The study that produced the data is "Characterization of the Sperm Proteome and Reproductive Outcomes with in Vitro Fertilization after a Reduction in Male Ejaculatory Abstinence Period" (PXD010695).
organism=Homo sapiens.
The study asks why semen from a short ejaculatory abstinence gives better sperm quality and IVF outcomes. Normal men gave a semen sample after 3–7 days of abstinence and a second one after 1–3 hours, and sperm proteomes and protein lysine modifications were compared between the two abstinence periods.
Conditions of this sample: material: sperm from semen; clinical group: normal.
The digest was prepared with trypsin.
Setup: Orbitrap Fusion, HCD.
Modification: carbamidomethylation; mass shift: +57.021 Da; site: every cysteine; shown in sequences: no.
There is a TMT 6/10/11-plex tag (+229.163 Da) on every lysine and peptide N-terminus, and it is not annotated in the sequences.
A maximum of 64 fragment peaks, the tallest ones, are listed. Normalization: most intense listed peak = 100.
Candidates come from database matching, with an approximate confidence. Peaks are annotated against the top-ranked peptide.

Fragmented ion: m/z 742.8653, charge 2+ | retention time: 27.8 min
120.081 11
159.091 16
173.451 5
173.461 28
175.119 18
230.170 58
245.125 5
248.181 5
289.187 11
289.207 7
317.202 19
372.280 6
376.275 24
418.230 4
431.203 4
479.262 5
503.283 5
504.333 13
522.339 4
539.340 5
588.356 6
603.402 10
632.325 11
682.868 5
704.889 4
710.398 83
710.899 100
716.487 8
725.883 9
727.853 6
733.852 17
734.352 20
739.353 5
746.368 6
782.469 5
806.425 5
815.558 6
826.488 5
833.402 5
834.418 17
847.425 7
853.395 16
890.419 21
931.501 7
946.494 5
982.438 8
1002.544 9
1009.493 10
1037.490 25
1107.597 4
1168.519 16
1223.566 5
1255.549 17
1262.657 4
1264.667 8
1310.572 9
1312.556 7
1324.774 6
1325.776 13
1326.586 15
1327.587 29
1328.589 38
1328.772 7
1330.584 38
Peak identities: 175.119 (y_1), 739.353 (y_6), 853.395 (y_7), 982.438 (y_8), 1168.519 (y_9), 317.202 (b_1), 503.283 (b_2), 632.325 (b_3), 746.368 (b_4), 833.402 (b_5), 890.419 (b_6), 1037.490 (b_7), 1223.566 (b_8), 245.125 (y_2-17), 431.203 (y_3-17), 289.207 (a_1), 1009.493 (a_7), 733.852 (prec-18^2+), 734.352 (prec-17^2+), 120.081 (F immonium), 159.091 (W immonium), 230.170 (tag ion)
Interpretation: SWENSGFWSR
Assignment confidence: probable, 90%
Next best: none
Mods: only the fixed ones
Formula: C65[13C]4H94N17[15N]O19
Theoretical neutral mass: 1483.7047 Da
Precursor error: +7.6 ppm
Bond coverage: 9 of 9
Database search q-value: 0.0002
Protein's organism: Homo sapiens
Order taken from the database: none